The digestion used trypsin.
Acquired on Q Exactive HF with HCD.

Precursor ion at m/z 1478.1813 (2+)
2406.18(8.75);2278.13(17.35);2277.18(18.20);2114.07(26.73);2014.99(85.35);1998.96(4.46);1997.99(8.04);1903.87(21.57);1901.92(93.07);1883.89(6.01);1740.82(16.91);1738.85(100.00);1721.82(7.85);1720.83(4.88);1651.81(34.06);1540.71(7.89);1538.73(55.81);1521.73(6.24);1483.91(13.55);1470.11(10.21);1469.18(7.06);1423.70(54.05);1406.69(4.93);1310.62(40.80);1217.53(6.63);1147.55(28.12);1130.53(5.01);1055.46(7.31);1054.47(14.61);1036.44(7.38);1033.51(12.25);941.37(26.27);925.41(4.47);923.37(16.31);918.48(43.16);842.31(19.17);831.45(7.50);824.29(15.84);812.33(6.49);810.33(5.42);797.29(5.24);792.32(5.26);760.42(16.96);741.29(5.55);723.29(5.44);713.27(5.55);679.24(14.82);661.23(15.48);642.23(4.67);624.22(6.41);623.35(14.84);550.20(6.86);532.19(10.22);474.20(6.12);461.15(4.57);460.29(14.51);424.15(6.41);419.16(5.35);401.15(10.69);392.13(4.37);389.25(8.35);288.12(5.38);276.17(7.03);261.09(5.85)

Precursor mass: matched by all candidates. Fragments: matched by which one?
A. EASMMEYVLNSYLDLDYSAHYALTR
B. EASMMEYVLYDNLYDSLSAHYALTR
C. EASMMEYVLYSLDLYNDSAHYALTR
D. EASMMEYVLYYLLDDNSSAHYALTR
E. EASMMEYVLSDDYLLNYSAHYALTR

EASMMEYVLYSLDLYNDSAHYALTR, listed as C.

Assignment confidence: almost certain
Peak labels:
mz,ion
261.09,int(ME)
276.17,y2
288.12,b3
389.25,y3
392.13,int(MME)
401.15,b4-H2O
419.16,b4
424.15,int(MEY)
460.29,y4
532.19,b5-H2O
550.20,b5
623.35,y5
661.23,b6-H2O
679.24,b6
760.42,y6
824.29,b7-H2O
831.45,y7
842.31,b7
918.48,y8
923.37,b8-H2O
941.37,b8
1033.51,y9
1036.44,b9-H2O
1054.47,b9
1130.53,y10-NH3
1147.55,y10
1217.53,b10
1310.62,y11
1406.69,y12-NH3
1423.70,y12
1469.18,precursor-H2O++
1538.73,y13
1651.81,y14
1720.83,y15-H2O
1721.82,y15-NH3
1738.85,y15
1883.89,y16-H2O
1901.92,y16
1997.99,y17-NH3
2014.99,y17
2114.07,y18
2406.18,y20